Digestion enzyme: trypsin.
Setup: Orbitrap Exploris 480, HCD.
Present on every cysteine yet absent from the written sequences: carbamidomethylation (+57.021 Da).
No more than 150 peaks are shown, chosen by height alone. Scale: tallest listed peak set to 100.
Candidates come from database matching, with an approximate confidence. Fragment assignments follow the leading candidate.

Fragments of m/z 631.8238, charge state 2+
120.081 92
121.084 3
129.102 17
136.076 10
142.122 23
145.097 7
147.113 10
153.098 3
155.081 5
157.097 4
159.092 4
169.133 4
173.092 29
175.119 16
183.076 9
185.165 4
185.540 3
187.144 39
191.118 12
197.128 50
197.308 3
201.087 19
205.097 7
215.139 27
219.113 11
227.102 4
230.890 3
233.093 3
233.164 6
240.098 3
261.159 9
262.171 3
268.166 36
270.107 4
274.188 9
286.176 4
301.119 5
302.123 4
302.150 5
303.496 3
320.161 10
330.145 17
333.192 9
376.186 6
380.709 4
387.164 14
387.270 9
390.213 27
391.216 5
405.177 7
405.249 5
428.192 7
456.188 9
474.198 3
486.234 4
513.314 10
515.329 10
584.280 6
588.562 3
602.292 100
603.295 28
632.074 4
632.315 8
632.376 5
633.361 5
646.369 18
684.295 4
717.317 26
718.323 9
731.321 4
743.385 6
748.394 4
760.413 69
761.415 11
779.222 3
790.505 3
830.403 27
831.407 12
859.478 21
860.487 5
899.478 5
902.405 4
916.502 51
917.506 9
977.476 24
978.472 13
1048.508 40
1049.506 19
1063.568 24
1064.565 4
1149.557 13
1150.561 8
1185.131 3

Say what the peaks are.
147.11 y1 +K, 333.19 y2 +W, 390.21 y3 +G, 602.29 y5 +PD, 717.32 y6 +D, 830.40 y7 +L, 977.48 y8 +F, 1048.51 y9 +A, 1149.56 y10 +T, 215.14 b2 +IT, 286.18 b3 +A, 129.10 y1-H2O, 584.28 y5-H2O, 197.13 b2-H2O, 268.17 b3-H2O, 187.14 a2, 145.10 internal TA-CO, 155.08 internal TA-H2O, 173.09 internal TA, 191.12 internal AF-CO, 219.11 internal AF, 233.16 internal FL-CO, 261.16 internal FL, 270.11 internal PDG, 302.15 internal TAF-H2O, 320.16 internal TAF, 376.19 internal FLD, 456.19 internal PDGW, 120.08 Imm-F, 159.09 Imm-W, 121.08 Imm-F isotope, 391.22 y3 isotope, 603.30 y5 isotope, 718.32 y6 isotope, 831.41 y7 isotope, 978.47 y8 isotope, 1049.51 y9 isotope, 1150.56 y10 isotope

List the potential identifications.
ITAFLDPDGWK
Confidence in the match: firm

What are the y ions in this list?
y1, y2, y3, y5, y6, y7, y8, y9 and y10.

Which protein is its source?
Lactoylglutathione lyase (GLYI-21, I1MFH9, Glycine max), residues 263 to 273.

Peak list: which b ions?
b2 and b3.

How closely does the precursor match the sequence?
Error in ppm: -1.0 (calculated m/z 631.8244).